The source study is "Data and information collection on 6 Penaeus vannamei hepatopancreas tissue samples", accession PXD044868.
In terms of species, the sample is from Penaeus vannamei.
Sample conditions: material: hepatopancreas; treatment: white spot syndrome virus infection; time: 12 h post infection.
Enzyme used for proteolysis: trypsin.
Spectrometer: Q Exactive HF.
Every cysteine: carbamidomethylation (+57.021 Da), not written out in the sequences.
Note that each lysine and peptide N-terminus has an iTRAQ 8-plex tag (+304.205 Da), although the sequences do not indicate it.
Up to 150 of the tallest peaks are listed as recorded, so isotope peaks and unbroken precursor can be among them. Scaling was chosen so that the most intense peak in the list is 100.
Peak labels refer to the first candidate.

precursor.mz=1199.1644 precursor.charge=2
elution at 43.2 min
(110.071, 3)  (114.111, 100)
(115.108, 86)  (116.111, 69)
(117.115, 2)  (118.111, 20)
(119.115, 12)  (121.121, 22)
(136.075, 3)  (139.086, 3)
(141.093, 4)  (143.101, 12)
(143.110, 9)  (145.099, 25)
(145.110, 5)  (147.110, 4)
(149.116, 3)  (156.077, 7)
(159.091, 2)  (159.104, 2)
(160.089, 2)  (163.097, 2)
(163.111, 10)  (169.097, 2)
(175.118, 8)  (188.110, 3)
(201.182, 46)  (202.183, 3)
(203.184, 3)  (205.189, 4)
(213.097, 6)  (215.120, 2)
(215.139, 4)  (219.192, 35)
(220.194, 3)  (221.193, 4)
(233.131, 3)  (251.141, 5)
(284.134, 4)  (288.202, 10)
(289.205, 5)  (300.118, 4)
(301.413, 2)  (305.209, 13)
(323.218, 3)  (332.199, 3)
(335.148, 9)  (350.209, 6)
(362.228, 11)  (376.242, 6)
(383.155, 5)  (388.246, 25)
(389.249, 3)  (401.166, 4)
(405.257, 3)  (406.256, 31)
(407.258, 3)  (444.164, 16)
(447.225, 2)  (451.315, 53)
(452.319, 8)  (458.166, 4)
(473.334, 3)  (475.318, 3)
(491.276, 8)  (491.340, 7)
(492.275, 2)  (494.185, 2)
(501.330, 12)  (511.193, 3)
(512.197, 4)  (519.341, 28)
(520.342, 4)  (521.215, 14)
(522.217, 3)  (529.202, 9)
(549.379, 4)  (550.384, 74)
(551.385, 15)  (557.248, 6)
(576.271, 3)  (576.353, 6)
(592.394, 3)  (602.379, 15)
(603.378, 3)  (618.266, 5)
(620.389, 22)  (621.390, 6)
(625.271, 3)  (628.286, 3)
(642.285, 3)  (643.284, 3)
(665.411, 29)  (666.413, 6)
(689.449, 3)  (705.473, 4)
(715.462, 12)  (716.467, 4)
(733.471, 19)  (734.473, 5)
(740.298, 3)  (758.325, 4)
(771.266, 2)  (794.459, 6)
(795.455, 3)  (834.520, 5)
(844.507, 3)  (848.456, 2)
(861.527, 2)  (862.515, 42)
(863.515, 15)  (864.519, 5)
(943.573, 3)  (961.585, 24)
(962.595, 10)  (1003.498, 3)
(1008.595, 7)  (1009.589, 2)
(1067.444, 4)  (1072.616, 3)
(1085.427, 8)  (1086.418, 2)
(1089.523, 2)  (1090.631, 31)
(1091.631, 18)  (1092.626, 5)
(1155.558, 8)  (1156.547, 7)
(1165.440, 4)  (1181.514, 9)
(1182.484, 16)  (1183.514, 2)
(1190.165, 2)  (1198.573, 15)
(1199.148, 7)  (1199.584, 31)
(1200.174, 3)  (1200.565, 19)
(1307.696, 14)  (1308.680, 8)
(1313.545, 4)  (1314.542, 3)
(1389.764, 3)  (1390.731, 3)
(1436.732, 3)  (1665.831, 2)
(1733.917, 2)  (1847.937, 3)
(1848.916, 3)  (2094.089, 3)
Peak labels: 451.315 y1 | 550.384 y2 | 665.411 y3 | 794.459 y4 | 1008.595 y6 | 1307.696 y9 | 1436.732 y10 | 406.256 b1 | 519.341 b2 | 620.389 b3 | 733.471 b4 | 862.515 b5 | 961.585 b6 | 1090.631 b7 | 1847.937 b14 | 501.330 b2-H2O | 602.379 b3-H2O | 715.462 b4-H2O | 844.507 b5-H2O | 943.573 b6-H2O | 1072.616 b7-H2O | 491.340 a2 | 592.394 a3 | 705.473 a4 | 834.520 a5 | 1190.165 precursor-H2O 2+ | 215.139 IT internal | 300.118 PSD internal | 401.166 PSDT internal | 305.209 tag ion | 114.111 tag reporter | 115.108 tag reporter | 116.111 tag reporter | 117.115 tag reporter | 118.111 tag reporter | 119.115 tag reporter | 121.121 tag reporter | 407.258 b1 iso1 | 452.319 y1 iso1 | 520.342 b2 iso1 | 551.385 y2 iso1 | 603.378 b3-H2O iso1 | 621.390 b3 iso1 | 666.413 y3 iso1 | 716.467 b4-H2O iso1 | 734.473 b4 iso1 | 795.455 y4 iso1 | 863.515 b5 iso1 | 864.519 b5 iso2 | 962.595 b6 iso1 | 1091.631 b7 iso1 | 1092.626 b7 iso2
Best candidate: TITLEVEPSDTIEN[+0.9840]VK 99%
Mass error: -0.2 ppm; Matched intensity: 59%